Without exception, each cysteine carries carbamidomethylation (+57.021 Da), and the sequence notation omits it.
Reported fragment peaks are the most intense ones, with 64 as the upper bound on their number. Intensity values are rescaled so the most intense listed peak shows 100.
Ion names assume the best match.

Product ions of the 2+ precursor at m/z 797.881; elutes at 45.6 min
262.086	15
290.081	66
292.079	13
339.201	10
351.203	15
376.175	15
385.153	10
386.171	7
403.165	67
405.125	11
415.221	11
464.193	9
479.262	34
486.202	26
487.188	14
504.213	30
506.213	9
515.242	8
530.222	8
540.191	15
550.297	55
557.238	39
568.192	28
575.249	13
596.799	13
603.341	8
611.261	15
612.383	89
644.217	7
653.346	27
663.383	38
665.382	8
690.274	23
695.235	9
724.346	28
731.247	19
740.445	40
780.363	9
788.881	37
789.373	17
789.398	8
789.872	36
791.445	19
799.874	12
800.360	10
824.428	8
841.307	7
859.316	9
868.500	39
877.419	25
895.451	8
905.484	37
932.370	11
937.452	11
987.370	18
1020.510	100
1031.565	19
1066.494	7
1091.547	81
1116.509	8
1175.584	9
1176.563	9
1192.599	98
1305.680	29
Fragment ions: 262.086 (a2); 290.081 (b2); 351.203 (y3); 385.153 (b3-H2O); 403.165 (b3); 415.221 (int(EITA)); 479.262 (y4); 486.202 (b4-H2O); 504.213 (b4); 550.297 (y5); 557.238 (b5-H2O); 575.249 (b5); 596.799 (y11(2+)); 653.346 (y12(2+)); 663.383 (y6); 690.274 (b6); 788.881 (parent-H2O(2+)); 789.373 (parent-NH3(2+)); 791.445 (y7); 905.484 (y8); 932.370 (b8); 1020.510 (y9); 1091.547 (y10); 1116.509 (b10); 1192.599 (y11); 1305.680 (y12)
Sequence: CEITADNQLAQGFK
Reliability: almost certain
Chemical formula: C67H107N19O24S | Theoretical neutral mass: 1593.7457 Da | Matched intensity: 60% | Bonds covered: 10 of 13 | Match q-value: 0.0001 | Precursor neutral mass: 1593.747 Da

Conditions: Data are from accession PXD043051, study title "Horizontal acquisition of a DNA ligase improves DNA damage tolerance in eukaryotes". Sample origin: Adineta vaga. The sample: material: whole animal soluble protein extract. Peptides were produced with trypsin as the protease. Instrument = timsTOF Pro.